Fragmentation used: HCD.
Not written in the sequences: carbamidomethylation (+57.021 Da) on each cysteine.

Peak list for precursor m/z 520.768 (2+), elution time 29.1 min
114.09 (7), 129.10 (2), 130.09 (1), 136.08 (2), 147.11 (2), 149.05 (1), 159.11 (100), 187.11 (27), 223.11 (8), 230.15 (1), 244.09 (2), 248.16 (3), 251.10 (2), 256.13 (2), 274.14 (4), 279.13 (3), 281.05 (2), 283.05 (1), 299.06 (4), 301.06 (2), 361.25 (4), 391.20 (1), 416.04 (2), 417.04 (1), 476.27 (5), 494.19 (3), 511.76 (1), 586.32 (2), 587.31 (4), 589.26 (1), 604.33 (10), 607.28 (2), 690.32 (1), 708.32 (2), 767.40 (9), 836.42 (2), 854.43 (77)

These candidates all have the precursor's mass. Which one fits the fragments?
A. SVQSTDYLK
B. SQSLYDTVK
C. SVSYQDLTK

C.

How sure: confident
Peak annotations:
129.10 → y1-H2O
130.09 → y1-NH3
136.08 → Imm-Y
147.11 → y1
159.11 → a2
187.11 → b2
223.11 → internal SY-CO
230.15 → y2-H2O
244.09 → internal QD
248.16 → y2
251.10 → internal SY
256.13 → b3-H2O
274.14 → b3
361.25 → y3
476.27 → y4
494.19 → internal SYQD
511.76 → parent-H2O 2+
586.32 → y5-H2O
587.31 → y5-NH3
604.33 → y5
767.40 → y6
836.42 → y7-H2O
854.43 → y7